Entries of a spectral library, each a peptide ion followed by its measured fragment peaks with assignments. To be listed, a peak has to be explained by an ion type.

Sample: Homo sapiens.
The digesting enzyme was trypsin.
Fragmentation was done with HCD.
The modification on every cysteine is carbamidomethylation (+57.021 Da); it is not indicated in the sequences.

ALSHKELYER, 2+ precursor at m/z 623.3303
110.071   54 [imm(H)] / 157.133   46 [a2] / 175.118   33 [y1] /
185.127   36 [b2] / 197.103   8 [internal SH-CO] / 225.097   42 [internal SH] /
266.159   7 [internal HK] / 381.221   18 [b7-H2O++] / 391.207   15 [b4-H2O] /
409.219   18 [b4] / 467.224   8 [y3] / 487.753   58 [y7++] /
531.269   77 [y8++] / 537.311   9 [b5] / 580.305   23 [y4] /
587.814   6 [y9++] / 588.313   8 [y9++ M+1] / 614.323   23 [parent-H2O++] /
709.349   78 [y5] / 820.419   6 [y6-NH3] / 837.442   100 [y6] /
974.505   16 [y7] / 1061.527   29 [y8]
Certainty: very high, 99%

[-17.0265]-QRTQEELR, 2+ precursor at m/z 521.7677
101.072   13 [imm(Q)] / 158.093   12 [y1-NH3] / 175.119   58 [y1] /
268.141   23 [b2] / 288.203   87 [y2] / 417.247   18 [y3] /
512.763   16 [parent-H2O++] / 513.257   11 [parent-NH3++] / 546.290   21 [y4] /
626.290   31 [b5] / 674.347   18 [y5] / 727.337   31 [a6] /
755.332   100 [b6] / 775.395   38 [y6] / 840.421   11 [a7] /
868.418   21 [b7]
Certainty: very high, 99%

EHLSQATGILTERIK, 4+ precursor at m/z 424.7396
110.071   14 [imm(H)] / 129.102   15 [y1-H2O] / 130.086   13 [y1-NH3] /
143.118   30 [internal GI-CO] / 147.112   14 [y1] / 171.113   11 [internal GI] /
249.098   62 [b2-H2O] / 267.108   40 [b2] / 272.160   12 [internal TGI] /
323.697   10 [y5++] / 362.182   22 [b3-H2O] / 380.191   28 [b3] /
380.240   48 [y6++] / 416.297   14 [y3] / 436.781   11 [y7++] /
449.214   21 [b4-H2O] / 465.292   40 [y8++] / 466.239   17 [internal HLSQ] /
467.227   12 [b4] / 515.815   36 [y9++] / 542.327   17 [y10-H2O++] /
545.340   27 [y4] / 551.335   13 [y10++] / 577.273   16 [b5-H2O] /
595.282   16 [b5] / 646.387   100 [y5] / 666.324   11 [b6] /
706.416   8 [y13-H2O++] / 759.471   87 [y6] / 929.571   9 [y8]
Certainty: very high, 99%

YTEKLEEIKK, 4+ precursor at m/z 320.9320
102.055   7 [imm(E)] / 129.102   47 [y1-H2O] / 130.086   7 [y1-NH3] /
136.075   100 [imm(Y)] / 147.112   13 [y1] / 194.649   9 [y3++] /
275.206   6 [y2] / 314.686   5 [y5-H2O++] / 388.291   5 [y3] /
444.282   9 [y7++] / 499.797   10 [y8-H2O++] / 646.370   5 [y5] /
759.461   8 [y6]
Certainty: very high, 99%